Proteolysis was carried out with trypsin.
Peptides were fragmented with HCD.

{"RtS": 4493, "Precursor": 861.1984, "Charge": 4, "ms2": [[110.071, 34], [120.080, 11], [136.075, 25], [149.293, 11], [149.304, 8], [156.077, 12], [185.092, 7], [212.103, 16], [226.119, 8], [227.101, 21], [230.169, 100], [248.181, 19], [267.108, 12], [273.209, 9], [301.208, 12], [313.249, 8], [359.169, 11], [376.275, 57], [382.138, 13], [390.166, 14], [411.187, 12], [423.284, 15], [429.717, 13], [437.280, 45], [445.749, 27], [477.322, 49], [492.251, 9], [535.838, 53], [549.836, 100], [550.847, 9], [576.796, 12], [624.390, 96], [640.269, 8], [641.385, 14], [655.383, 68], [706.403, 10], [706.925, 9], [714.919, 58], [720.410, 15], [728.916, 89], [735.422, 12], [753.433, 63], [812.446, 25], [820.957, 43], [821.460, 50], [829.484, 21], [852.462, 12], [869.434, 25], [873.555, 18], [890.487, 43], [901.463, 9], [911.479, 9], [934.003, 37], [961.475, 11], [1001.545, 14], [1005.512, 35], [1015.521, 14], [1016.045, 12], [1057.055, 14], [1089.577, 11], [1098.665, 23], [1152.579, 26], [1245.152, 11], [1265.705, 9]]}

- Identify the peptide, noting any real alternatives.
  (tmt)-ASQK(tmt)PQPNFPSPEYM(ox)IFDHEFTK(tmt) 0.99

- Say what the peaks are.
  y1 +K(tmt) = 376.28, y2 +T = 477.32, y3 +F = 624.39, y4 +E = 753.43, y5 +H = 890.49, y5++ = 445.75, y6 +D = 1005.51, y7 +F = 1152.58, y7++ = 576.80, b1 +(tmt)-A = 301.21, b4 +SQK(tmt) = 873.56, b4++ = 437.28, b6 +PQ = 1098.67, b6++ = 549.84, b8++ +PN = 655.38, b9++ +F = 728.92, b11++ +PS = 820.96, b13++ +PE = 934.00, y4-H2O = 735.42, b9-NH3++ = 720.41, b11-NH3++ = 812.45, a1 = 273.21, int PS = 185.09, int PN = 212.10, int PQ = 226.12, int PE = 227.10, int HE = 267.11, int PNF = 359.17, int PEY = 390.17, int PSPE = 411.19, imm(H) = 110.07, imm(F) = 120.08, imm(Y) = 136.08, intact tag = 230.17, b11++ isotope = 821.46

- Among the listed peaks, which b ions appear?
  b1, b4, b6, b8, b9, b11 and b13.